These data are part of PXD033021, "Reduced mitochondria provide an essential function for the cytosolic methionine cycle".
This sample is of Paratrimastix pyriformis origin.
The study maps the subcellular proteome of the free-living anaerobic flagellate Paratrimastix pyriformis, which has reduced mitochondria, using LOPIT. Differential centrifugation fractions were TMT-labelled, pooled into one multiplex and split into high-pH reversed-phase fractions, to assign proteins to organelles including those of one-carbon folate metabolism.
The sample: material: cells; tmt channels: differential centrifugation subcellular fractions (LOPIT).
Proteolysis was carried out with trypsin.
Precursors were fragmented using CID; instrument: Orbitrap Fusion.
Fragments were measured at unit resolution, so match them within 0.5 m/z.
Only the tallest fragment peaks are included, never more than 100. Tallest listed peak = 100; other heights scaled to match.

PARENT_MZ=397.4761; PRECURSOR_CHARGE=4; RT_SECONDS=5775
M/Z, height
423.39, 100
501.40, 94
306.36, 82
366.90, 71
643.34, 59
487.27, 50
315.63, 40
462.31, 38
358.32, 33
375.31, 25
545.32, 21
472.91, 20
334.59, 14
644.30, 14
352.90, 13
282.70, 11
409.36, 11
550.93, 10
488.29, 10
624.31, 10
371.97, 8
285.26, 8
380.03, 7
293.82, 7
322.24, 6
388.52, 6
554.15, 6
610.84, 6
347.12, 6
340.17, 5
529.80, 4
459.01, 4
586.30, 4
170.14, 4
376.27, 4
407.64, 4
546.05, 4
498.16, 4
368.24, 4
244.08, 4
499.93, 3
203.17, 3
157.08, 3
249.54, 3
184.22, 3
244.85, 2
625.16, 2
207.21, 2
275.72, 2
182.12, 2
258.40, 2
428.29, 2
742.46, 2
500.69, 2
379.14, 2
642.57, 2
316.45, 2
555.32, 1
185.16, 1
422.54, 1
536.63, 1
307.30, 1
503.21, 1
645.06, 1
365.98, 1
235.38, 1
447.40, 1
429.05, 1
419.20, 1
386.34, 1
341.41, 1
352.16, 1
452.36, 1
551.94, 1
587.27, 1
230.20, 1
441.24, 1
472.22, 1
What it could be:
1. [TMT6plex]-HMPHLVGVFHLA (99%)
Modifications: a TMT 6/10/11-plex tag on the N-terminus; Chemical formula: C72[13C]4H116N19[15N]O15S; Monoisotopic mass: 1585.8754 Da; Precursor error: -0.1 ppm; Matched intensity: 65%; Backbone bonds with an ion: 9 of 11; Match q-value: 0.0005; Protein match: Narbonolide/10-deoxymethynolide synthase PikA1 (PAPYR_8948, A0ABQ8U9J5); Residues: 13226-13237; Precursor neutral mass: 1585.875 Da; Termini: one end was not made by the enzyme; Order not fixed by the main ion series: P3-H4, L11-A12
Explained peaks: {"y2": 203.17, "b6 3+": 315.63, "b7 3+": 334.59, "y3": 340.17, "b4 2+": 366.90, "y7 2+": 371.97, "b5 2+": 423.39, "b10 3+": 462.31, "b6 2+": 472.91, "y4": 487.27, "y4 isotope": 488.29, "b2": 498.16, "b7 2+": 501.40, "y10 2+": 545.32, "b8 2+": 550.93, "y5": 586.30, "y5 isotope": 587.27, "y11 2+": 610.84, "b9 2+": 624.31, "y6": 643.34, "y6 isotope": 644.30}